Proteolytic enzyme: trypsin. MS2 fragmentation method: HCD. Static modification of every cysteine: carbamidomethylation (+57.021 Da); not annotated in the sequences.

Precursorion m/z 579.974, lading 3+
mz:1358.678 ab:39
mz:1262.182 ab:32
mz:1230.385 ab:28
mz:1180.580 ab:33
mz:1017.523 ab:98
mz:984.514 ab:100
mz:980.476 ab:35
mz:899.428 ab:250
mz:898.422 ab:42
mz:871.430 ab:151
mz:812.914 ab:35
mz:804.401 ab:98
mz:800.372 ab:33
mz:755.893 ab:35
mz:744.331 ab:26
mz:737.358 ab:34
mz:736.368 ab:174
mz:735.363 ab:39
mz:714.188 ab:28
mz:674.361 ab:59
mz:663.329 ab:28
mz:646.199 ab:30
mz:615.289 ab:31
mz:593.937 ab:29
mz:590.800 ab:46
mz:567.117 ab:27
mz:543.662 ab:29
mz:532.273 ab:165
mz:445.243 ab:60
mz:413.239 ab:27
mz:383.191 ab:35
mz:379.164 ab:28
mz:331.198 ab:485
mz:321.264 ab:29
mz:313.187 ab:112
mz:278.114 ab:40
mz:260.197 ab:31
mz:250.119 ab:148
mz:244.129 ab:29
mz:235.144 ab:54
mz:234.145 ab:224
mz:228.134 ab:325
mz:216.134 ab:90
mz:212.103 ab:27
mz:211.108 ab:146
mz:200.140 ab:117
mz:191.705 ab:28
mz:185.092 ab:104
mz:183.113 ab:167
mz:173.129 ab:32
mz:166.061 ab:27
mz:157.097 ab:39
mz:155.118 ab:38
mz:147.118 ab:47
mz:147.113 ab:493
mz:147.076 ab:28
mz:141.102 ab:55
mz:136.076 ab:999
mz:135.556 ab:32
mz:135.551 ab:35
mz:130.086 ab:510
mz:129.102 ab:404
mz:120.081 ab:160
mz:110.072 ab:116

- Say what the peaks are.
  147.113 = y1 +K, 234.145 = y2 +S, 331.198 = y3 +P, 445.243 = y4 +N, 532.273 = y5 +S, 674.361 = y11++, 755.893 = y12++ +Y, 812.914 = y13++ +N, 228.134 = b2 +IN, 129.102 = y1-H2O, 130.086 = y1-NH3, 216.134 = y2-H2O, 313.187 = y3-H2O, 157.097 = y3-H2O++, 804.401 = y13-NH3++, 211.108 = b2-NH3, 200.140 = a2, 185.092 = PS internal, 212.103 = NP internal, 250.119 = NY-CO internal, 278.114 = NY internal, 110.072 = Imm-H, 120.081 = Imm-F, 136.076 = Imm-Y

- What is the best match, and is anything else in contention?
  INYVFRHYISNPSK
Confidence: very strong, 99%

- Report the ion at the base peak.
  m/z 136.076 represents Imm-Y, namely the immonium ion of tyrosine.